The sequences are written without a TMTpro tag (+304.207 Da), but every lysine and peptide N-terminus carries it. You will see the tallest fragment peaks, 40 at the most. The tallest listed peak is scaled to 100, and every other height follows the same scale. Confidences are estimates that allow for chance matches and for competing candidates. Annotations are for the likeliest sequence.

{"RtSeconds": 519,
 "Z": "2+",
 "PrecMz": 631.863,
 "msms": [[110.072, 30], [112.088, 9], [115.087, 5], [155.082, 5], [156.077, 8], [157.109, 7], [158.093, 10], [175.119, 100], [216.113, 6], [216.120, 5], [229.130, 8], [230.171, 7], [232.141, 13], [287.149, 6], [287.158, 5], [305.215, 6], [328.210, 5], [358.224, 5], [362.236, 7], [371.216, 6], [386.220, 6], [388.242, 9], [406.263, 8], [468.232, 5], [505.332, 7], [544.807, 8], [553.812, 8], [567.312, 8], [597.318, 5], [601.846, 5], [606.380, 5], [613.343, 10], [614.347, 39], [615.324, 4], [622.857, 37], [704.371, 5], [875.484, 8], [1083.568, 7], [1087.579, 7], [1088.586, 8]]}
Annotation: [(175.119, "y1"), (388.242, "y3"), (406.263, "b1"), (505.332, "b2"), (606.380, "b3"), (875.484, "b6"), (544.807, "b8²⁺"), (157.109, "y1-H2O"), (158.093, "y1-NH3"), (371.216, "y3-NH3"), (622.857, "precursor-H2O²⁺"), (155.082, "internal-GP"), (112.088, "immonium R-NH3"), (305.215, "tag ion")]
Proposed sequence: TVTGPDGRR (strong)
PTMs: only the fixed ones | Chemical formula: C46[13C]7H92N16[15N]2O17 | Monoisotopic mass: 1261.7063 Da | Share of listed intensity explained: 50% | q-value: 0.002 | Order not fixed by the main ion series: G4-D6, G7-R8

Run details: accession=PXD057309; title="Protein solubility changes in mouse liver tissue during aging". In terms of species, the sample is from Mus musculus. Recorded for this sample: run type: fraction series; material: liver; fraction: 22. The proteins had been digested by trypsin. Fragmentation: HCD; instrument: Orbitrap Exploris 480.